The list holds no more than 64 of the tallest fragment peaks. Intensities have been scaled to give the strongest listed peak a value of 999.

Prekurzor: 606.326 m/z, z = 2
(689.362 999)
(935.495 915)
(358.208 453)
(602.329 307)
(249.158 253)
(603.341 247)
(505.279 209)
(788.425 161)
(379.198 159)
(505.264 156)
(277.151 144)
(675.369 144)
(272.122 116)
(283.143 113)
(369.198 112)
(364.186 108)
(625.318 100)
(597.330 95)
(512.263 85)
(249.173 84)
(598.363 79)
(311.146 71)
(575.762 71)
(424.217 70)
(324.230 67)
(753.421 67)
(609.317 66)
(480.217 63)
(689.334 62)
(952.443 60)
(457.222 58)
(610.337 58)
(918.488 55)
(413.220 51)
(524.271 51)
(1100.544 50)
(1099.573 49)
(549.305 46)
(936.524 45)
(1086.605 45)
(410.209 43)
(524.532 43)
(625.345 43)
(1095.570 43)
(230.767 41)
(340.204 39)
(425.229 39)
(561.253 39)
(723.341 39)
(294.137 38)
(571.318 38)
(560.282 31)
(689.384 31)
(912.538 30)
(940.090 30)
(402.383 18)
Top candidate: LYFVSPFPNK
Match probability: 99%
Mods: none
Molecular formula: C61H86N12O14
Share of listed intensity explained: 55%
Cleavages seen: 6 of 9
Fragment ions: y3 = 358.208, y4 = 505.279, y5 = 602.329, y6 = 689.362, y7 = 788.425, y8 = 935.495, b2 = 277.151, b3 = 424.217, y8-17 = 918.488, a2 = 249.158, parent-18(2+) = 597.330, int YFV = 410.209

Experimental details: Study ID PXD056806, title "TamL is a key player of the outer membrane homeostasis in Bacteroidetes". Organism(s): Flavobacterium johnsoniae. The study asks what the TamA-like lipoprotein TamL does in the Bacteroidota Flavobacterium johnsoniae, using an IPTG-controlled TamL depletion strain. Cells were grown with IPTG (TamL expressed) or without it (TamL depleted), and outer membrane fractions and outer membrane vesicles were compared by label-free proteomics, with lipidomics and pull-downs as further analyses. Experimental condition: medium: CYE medium. The digestion used trypsin. Instrument for these spectra: timsTOF Pro.